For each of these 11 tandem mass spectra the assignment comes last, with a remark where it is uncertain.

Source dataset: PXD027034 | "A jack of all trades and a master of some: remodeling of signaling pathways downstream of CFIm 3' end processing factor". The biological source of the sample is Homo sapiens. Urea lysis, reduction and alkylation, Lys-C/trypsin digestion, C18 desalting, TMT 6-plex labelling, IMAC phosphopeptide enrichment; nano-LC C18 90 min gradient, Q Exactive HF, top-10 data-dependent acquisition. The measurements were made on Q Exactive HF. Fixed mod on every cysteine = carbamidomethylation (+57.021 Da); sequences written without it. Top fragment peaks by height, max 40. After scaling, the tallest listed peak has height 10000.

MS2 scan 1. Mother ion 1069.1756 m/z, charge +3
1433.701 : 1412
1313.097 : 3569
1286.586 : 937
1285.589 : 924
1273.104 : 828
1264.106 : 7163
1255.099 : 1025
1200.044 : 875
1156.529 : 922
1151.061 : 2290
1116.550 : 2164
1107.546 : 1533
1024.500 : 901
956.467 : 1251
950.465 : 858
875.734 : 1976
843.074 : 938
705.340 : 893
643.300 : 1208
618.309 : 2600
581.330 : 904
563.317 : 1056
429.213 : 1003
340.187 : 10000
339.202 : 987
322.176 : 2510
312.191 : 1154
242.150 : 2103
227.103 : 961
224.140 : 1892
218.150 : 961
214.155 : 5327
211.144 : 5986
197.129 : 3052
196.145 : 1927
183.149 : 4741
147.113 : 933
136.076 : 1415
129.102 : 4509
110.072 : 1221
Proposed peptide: unassigned
Neutral mass: 3204.505 Da

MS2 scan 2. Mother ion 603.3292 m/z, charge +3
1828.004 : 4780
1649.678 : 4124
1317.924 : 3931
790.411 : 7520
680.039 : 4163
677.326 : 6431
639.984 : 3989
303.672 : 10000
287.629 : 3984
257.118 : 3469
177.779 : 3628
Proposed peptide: unassigned
Neutral mass: 1806.966 Da

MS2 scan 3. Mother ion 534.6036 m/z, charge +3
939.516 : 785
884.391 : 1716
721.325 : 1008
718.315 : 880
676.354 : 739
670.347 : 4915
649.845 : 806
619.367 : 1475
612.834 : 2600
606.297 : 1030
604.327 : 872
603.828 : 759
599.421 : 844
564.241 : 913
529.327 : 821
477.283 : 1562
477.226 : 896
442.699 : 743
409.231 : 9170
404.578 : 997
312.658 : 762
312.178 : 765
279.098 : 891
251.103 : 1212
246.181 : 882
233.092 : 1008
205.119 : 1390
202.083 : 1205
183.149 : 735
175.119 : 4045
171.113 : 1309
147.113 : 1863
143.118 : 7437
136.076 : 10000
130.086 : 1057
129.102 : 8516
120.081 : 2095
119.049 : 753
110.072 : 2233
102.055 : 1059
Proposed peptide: no confident match
Neutral mass: 1600.789 Da

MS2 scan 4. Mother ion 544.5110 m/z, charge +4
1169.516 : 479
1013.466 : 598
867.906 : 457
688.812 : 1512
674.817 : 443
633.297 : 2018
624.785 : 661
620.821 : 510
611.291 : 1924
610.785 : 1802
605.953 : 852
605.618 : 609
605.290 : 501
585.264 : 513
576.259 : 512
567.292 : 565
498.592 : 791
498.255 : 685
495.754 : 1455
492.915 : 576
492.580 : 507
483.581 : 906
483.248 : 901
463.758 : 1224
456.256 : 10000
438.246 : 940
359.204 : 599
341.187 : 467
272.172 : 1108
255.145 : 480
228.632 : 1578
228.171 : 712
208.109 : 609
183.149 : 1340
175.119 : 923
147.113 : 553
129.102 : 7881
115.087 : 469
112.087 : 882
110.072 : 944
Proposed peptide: unidentified
Neutral mass: 2174.015 Da

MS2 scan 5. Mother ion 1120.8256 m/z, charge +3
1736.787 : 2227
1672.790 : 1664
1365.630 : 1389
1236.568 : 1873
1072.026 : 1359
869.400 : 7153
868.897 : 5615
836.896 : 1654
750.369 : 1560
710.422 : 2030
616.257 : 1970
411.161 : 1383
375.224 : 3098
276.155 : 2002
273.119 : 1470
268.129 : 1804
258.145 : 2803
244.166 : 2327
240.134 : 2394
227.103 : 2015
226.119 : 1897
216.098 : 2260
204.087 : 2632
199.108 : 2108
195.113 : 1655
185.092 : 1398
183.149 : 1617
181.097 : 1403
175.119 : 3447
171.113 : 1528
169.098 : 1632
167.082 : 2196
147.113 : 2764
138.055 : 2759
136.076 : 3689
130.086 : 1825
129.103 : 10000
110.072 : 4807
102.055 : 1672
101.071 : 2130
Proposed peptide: no reliable match
Neutral mass: 3359.455 Da

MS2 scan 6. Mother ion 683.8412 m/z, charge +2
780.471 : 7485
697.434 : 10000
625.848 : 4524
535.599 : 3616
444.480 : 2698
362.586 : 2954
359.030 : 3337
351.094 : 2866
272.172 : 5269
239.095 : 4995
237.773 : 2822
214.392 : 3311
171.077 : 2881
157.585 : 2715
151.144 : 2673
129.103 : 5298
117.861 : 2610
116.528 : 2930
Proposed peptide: none found
Neutral mass: 1365.668 Da

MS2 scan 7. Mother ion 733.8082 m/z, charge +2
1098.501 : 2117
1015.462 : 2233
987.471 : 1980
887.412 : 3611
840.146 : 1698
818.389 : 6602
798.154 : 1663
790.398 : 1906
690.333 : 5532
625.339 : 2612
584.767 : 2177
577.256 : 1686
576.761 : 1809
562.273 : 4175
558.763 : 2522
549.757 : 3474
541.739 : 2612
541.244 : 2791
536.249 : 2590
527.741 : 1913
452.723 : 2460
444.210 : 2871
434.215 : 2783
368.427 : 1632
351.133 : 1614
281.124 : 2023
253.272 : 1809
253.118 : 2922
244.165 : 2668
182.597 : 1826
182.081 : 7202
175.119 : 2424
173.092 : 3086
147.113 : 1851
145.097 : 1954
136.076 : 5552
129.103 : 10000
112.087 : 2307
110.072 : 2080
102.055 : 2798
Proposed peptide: GGYRQQQS[+79.9663]QTAY
How sure: high, 95%
Matched intensity: 43%
Neutral mass: 1465.602 Da
Assigned peaks: 112.087 (immonium R-NH3), 136.076 (immonium Y), 182.081 (y1), 253.118 (y2), 434.215 (b4), 444.210 (b8-H3PO4^2+), 558.763 (b10-H3PO4^2+), 562.273 (b5), 690.333 (b6), 790.398 (a7), 818.389 (b7), 887.412 (b8-H3PO4), 1015.462 (b9-H3PO4)

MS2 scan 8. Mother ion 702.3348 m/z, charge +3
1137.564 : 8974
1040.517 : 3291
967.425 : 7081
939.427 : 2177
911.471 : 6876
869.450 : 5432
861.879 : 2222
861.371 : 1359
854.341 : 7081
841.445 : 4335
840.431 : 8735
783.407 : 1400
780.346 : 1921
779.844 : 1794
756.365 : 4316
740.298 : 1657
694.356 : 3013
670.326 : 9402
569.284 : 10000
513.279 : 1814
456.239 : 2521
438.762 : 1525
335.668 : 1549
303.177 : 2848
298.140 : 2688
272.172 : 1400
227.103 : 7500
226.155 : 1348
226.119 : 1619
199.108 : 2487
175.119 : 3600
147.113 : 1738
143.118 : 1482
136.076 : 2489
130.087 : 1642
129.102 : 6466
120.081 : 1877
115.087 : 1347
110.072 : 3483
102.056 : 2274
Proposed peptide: not identified
Neutral mass: 2103.983 Da

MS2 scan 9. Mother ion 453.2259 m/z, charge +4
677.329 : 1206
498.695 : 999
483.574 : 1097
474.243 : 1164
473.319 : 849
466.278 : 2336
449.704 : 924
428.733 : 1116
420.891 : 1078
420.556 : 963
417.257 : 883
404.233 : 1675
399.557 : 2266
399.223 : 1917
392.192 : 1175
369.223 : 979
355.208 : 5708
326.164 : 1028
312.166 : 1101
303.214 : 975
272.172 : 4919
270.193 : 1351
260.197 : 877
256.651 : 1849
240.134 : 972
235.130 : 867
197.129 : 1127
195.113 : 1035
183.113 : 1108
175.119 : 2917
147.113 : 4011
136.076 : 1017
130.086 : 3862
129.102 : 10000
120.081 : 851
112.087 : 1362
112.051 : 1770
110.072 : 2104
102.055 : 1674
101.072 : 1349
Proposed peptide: no confident match
Neutral mass: 1808.874 Da

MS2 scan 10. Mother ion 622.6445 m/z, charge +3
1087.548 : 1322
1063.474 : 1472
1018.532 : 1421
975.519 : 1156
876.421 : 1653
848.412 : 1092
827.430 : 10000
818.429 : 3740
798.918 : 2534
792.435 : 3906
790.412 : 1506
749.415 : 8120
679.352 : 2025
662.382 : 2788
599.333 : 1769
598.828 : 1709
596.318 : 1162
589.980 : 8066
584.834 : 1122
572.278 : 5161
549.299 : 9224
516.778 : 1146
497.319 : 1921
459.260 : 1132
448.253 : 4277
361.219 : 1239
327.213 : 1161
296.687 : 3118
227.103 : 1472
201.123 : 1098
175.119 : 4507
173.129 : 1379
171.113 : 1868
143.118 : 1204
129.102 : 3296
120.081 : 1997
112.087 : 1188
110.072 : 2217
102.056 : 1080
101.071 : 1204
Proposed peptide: none found
Neutral mass: 1864.912 Da

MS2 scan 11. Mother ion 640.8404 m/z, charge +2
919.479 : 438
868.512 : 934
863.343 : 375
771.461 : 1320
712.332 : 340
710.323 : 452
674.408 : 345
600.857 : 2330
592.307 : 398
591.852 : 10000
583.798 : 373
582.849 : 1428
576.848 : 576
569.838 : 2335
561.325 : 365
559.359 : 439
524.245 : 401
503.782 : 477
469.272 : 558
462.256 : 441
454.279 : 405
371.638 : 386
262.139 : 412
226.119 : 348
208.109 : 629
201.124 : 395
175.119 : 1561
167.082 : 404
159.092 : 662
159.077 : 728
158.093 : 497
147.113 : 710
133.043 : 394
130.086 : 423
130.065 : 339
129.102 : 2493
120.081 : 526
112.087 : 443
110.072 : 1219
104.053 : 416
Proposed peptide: unassigned
Neutral mass: 1279.666 Da